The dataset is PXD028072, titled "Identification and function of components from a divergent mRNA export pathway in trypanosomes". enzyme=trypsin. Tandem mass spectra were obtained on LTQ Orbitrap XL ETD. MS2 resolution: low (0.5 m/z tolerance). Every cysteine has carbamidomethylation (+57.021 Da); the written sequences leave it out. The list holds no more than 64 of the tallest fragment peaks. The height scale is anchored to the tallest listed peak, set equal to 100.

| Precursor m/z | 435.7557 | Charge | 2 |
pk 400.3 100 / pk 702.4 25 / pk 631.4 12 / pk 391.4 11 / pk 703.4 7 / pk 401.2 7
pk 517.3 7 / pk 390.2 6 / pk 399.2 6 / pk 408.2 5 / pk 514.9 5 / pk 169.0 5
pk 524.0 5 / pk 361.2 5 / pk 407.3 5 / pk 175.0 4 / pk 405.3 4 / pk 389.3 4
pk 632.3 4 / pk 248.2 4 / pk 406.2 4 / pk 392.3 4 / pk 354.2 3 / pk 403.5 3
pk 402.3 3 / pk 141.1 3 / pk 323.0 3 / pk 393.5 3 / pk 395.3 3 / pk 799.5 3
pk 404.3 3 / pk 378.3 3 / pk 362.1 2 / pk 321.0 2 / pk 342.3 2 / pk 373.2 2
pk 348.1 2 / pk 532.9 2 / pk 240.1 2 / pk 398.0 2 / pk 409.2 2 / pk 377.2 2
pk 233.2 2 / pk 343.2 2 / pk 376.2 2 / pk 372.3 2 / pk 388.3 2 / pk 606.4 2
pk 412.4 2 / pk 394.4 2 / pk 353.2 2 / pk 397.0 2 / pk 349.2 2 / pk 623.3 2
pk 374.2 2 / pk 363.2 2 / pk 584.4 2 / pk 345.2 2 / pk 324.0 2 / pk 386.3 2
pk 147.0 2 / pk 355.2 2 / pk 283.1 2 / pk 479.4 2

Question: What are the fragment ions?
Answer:
y2+	248.2
y3+	361.2
y5+	517.3
y6+	631.4
y7+	702.4
y8+	799.5
y8++	400.3
b2+	169.0
b3+	240.1
b4+	354.2
b7+	623.3
y8-H2O++	391.4
a2+	141.1
y6+ isotope	632.3
y7+ isotope	703.4

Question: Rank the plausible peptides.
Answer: APANGVITK
Probability correct: 99%
Next best: none found

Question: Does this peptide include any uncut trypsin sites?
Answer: It has none.

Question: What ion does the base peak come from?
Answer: What appears at m/z 400.3 is y8++, namely the last 8 residues (PANGVITK), charge 2+.

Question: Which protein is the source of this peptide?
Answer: dihydrolipoyllysine-residue succinyltransferase (C3747_334g25, A0A2V2V5E2), residues 73 to 81; the same sequence is also encoded elsewhere (other genes: 2).

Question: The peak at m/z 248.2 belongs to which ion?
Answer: m/z 248.2 represents y2+, namely the last 2 residues (TK), charge 1+.